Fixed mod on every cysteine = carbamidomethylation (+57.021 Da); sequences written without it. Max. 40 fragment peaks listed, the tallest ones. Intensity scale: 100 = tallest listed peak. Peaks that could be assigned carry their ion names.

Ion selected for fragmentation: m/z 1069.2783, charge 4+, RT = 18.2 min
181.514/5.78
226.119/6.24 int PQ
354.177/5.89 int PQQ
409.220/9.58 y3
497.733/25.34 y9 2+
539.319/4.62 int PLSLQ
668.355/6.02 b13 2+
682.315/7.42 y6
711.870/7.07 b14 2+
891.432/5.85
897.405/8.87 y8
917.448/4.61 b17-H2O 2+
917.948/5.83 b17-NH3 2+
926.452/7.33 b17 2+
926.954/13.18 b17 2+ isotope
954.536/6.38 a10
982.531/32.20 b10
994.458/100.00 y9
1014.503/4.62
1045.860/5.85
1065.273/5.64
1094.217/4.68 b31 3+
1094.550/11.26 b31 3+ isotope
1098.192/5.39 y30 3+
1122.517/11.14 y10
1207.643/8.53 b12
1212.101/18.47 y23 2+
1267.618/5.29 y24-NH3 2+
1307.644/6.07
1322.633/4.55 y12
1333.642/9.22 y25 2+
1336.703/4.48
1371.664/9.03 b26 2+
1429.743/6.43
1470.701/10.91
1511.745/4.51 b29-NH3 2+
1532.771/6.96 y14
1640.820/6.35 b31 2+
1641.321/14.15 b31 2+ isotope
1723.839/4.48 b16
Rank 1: LTSPRPAGTTPQQSWDQPAASAHVQEPLSLQPSQSADYAR
Conf.: 90%
Other candidates: none in contention
Chemical formula: C184H285N55O63 | Calculated monoisotopic mass: 4273.0788 Da | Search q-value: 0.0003 | Taxon: Chlamydomonas reinhardtii | Precursor neutral mass: 4273.084 Da | Stretches of unproven order: L1-T10, P11-Q12, P18-E26, P27-L28, S29-L30, S33-Q34, S35-D37, Y38-R40

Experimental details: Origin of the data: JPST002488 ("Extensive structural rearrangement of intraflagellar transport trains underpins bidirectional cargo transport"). organism=Chlamydomonas reinhardtii. The sample: strain: CC-4422 (dhc1b-3, mt+); genotype: dhc1b-3 temperature-sensitive dynein-2 heavy chain mutant; material: cilia; treatment: 34 °C for 10 hours, in situ DSSO cross-linking; medium: Tris-acetate-phosphate (TAP); extract: DSSO cross-linked peptides, size exclusion chromatography fraction; fraction: SEC B2. Proteolysis: trypsin. These spectra were measured on Orbitrap Eclipse.